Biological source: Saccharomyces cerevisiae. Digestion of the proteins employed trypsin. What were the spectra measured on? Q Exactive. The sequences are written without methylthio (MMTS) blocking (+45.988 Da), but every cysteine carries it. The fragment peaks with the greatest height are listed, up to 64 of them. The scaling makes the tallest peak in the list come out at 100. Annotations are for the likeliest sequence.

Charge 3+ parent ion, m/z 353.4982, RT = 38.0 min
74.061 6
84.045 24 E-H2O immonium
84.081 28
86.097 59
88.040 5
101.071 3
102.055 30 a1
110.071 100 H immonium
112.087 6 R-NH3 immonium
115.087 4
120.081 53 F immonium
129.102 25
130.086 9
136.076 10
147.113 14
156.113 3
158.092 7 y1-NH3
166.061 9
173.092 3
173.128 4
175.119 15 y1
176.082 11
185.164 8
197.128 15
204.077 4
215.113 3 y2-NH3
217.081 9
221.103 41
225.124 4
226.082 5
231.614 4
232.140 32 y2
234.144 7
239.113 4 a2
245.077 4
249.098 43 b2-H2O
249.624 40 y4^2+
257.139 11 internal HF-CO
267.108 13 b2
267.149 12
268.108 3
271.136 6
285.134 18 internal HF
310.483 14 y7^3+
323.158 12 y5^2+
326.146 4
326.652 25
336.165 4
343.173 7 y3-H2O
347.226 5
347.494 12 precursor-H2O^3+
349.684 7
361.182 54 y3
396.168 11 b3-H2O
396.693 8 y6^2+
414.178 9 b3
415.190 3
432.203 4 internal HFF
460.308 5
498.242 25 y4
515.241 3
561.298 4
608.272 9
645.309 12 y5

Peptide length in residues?
It has 8 residues.

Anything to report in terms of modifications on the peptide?
None.

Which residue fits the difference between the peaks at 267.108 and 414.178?
Delta = 147.070; match: phenylalanine (F) (residue mass 147.068).

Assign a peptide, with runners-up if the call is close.
EHFFHEGR
ID confidence: 0.99